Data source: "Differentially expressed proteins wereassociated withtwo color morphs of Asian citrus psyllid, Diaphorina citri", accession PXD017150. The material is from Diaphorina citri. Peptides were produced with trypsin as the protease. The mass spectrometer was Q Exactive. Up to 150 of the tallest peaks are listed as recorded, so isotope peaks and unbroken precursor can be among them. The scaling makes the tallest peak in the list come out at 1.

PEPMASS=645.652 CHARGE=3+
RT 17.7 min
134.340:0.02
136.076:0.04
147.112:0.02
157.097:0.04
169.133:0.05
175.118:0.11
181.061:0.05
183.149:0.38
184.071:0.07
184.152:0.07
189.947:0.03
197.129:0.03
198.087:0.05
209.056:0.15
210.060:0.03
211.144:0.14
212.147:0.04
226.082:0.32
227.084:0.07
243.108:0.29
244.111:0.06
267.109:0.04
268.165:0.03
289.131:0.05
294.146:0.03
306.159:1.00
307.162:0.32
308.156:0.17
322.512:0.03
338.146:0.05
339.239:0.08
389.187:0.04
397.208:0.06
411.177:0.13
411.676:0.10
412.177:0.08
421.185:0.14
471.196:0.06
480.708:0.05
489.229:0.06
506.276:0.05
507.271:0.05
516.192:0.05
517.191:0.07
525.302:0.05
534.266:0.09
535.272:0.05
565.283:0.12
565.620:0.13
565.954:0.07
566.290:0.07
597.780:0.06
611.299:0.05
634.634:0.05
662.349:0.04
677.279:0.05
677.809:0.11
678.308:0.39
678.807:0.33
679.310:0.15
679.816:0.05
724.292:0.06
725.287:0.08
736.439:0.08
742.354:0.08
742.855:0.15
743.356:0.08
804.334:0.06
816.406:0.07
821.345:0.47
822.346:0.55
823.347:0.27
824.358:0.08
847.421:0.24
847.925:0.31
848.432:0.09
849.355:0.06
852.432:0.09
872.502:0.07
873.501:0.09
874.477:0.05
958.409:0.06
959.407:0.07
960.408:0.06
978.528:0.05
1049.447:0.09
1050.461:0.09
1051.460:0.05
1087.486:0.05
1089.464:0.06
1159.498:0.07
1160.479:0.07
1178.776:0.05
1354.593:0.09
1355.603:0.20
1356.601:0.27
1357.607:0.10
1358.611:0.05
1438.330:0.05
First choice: NQPIKPVAEHPSTDDMR, probability 0.99
Theoretical neutral mass: 1933.9316 Da; Explained intensity: 35%; Cleavages seen: 8 of 16; Protein match: Uncharacterized protein LOC103524647 isoform X1 (LOC103524647, A0A1S3DUM4); Residues: 41-57; Observed mass: 1933.934 Da
Fragment assignments: y(1)+ (175.12); b(2)-NH3+ (226.08); b(2)-NH3+ isotope (227.08); b(2)+ (243.11); b(2)+ isotope (244.11); internal PVA (268.17); y(2)-NH3+ (289.13); y(2)+ (306.16); y(2)+ isotope (307.16); internal AEH (338.15); internal PIK (339.24); internal PVAE (397.21); y(7)++ (411.18); y(7)++ isotope (411.68); y(7)++ 2nd isotope (412.18); y(3)+ (421.19); y(8)-NH3++ (471.20); internal PSTDD (516.19); internal PVAEH (534.27); internal PVAEH isotope (535.27); y(12)++ (677.81); y(6)+ (724.29); y(7)+ (821.35); y(8)+ (958.41); y(12)+ (1354.59)